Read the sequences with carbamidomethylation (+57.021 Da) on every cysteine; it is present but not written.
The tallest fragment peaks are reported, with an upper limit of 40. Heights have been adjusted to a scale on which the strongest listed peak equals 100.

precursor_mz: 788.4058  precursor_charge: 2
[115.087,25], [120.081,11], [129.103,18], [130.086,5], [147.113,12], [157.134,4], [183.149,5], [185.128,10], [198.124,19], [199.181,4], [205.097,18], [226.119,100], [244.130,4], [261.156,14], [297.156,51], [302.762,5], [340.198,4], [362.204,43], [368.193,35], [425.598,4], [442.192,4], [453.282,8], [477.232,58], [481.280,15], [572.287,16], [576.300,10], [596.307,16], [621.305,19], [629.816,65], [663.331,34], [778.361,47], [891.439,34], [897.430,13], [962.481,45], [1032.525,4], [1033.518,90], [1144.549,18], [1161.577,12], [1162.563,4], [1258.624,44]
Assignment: FGIPQAAIDSVN[Deamidated]TNK (confidence 0.98)
Calculated mass: 1574.7940 Da | Precursor mass error: +1.9 ppm | Explained intensity: 91% | Bond coverage: 13 of 14 | Observed mass: 1574.797 Da | Stretches of unproven order: F1-G2
Ions assigned:
[115.087,25] [?], [120.081,11] [immonium F], [129.103,18] [y1-H2O], [130.086,5] [y1-NH3], [147.113,12] [y1], [157.134,4] [int AI-CO], [183.149,5] [?], [185.128,10] [int AI], [198.124,19] [int PQ-CO], [199.181,4] [?], [205.097,18] [b2], [226.119,100] [int PQ], [244.130,4] [y2-NH3], [261.156,14] [y2], [297.156,51] [int PQA], [302.762,5] [?], [340.198,4] [?], [362.204,43] [y3], [368.193,35] [int PQAA], [425.598,4] [?], [442.192,4] [?], [453.282,8] [?], [477.232,58] [y4], [481.280,15] [int PQAAI], [572.287,16] [y11-H2O 2+], [576.300,10] [y5], [596.307,16] [int PQAAID], [621.305,19] [y12-NH3 2+], [629.816,65] [y12 2+], [663.331,34] [y6], [778.361,47] [y7], [891.439,34] [y8], [897.430,13] [?], [962.481,45] [y9], [1032.525,4] [?], [1033.518,90] [y10], [1144.549,18] [y11-NH3], [1161.577,12] [y11], [1162.563,4] [?], [1258.624,44] [y12]

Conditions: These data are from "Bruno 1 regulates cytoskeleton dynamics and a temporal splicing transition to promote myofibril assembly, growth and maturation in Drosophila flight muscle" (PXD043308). Taxon: Drosophila melanogaster. Sample conditions: material: flight muscle. Protein cleavage by trypsin. Fragmentation: HCD; instrument: Q Exactive HF.